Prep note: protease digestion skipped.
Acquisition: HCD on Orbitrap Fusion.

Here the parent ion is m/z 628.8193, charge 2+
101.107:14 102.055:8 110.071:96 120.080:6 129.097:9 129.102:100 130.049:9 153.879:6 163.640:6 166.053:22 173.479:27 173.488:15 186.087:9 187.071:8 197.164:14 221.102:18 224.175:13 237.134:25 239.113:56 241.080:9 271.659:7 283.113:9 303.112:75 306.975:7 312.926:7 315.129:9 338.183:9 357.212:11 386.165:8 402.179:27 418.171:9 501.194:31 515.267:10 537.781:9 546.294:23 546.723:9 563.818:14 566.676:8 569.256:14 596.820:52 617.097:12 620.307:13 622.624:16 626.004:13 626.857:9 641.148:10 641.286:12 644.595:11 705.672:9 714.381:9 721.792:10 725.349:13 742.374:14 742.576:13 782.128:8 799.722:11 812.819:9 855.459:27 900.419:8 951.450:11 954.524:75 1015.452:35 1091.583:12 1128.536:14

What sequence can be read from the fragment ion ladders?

The neutral mass of the precursor (m/z 628.8193, 2+) is 1255.624 Da.

y ladder, starting at 19.018 for water plus a proton, read from the C-terminus:
y1 166.053: +147.035 = M(+15.99)
y2 303.112: +137.059 = H
y3 402.179: +99.067 = V
y4 515.267: +113.088 = L/I
y? 900.419: +385.152 = a gap, left open
y? 1015.452: +115.033 = D
y? 1128.536: +113.084 = L/I
From: last y ion; to: whole peptide (MH+); difference: 128.10 = K

b series, reading in from the N-terminus, initial value a proton (1.007):
b? 357.212: +356.205 = a gap, left open
b? 742.374: +385.162 = a gap, left open
b? 855.459: +113.085 = L/I
b? 954.524: +99.065 = V
b? 1091.583: +137.059 = H
From the final b ion to the full peptide (MH+, water subtracted): 147.04 = M(+15.99)

So far the sequence reads KLD{385.162}LVHM(ox), with masses in place of the unread parts. Any L could be I.

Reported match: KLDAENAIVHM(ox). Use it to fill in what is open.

385.162 Da is AENA, whose residues add up to 385.160.
The whole peptide comes to 1255.623 Da, against 1255.624 measured.

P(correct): 0.99
Annotation:
166.053,y1
303.112,y2
402.179,y3
515.267,y4
900.419,y8
1015.452,y9
1128.536,y10
357.212,b3
742.374,b7
855.459,b8
954.524,b9
1091.583,b10
546.294,b10++
239.113,y2-CH4SO
338.183,y3-CH4SO
951.450,y9-CH4SO
224.175,b2-H2O
725.349,b7-NH3
537.781,b10-NH3++
101.107,a1
714.381,a7
596.820,parent-CH4SO++
620.307,parent-NH3++
186.087,internal-NA
187.071,internal-DA
237.134,internal-VH
315.129,internal-AEN
386.165,internal-AENA
102.055,imm E
110.071,imm H